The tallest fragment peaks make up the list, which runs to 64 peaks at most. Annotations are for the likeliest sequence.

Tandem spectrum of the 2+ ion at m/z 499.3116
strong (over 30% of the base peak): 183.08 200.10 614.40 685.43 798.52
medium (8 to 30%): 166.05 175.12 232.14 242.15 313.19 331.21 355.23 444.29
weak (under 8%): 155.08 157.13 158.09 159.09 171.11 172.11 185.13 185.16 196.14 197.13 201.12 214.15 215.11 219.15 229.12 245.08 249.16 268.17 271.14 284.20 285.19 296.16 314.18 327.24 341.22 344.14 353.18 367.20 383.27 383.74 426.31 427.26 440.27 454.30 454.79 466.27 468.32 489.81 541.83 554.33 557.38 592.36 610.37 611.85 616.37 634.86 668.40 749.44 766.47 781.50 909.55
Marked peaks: b2 (200.10); y7 (685.43); y8 (798.52); y6 (614.40); b2-NH3 (183.08); b3 (313.19); y4 (444.29); y1 (175.12); internal QI (242.15); y3 (331.21); internal IAGL (355.23); y2 (232.14); y9-NH3 (909.55); y5 (557.38); y3-NH3 (314.18); a2 (172.11); internal GLL (284.20); b3-NH3 (296.16); y2-NH3 (215.11); internal IA (185.13); b6 (554.33); internal IA-CO (157.13); y1-NH3 (158.09); internal QI-CO (214.15); y7-NH3 (668.40); y4-NH3 (427.26); internal GL (171.11); a3 (285.19); internal GLLV (383.27); b4-NH3 (367.20); y8-NH3 (781.50)
Match: AQIAGLLVGR
Confidence: 99%
Not ruled out: -
Chemical formula: C44H80N14O12; Precursor error: +0.6 ppm; Bonds covered: 8 of 9; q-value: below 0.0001; Source protein: Phenylalanine--tRNA ligase beta subunit (pheT, Q5LMS3); Organism: Ruegeria pomeroyi; Order taken from the database: A1-Q2

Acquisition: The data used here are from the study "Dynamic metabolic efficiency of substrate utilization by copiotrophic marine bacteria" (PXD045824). The study covers Alteromonas macleodii and Ruegeria pomeroyi DSS-3. enzyme=trypsin. Run on Orbitrap Fusion.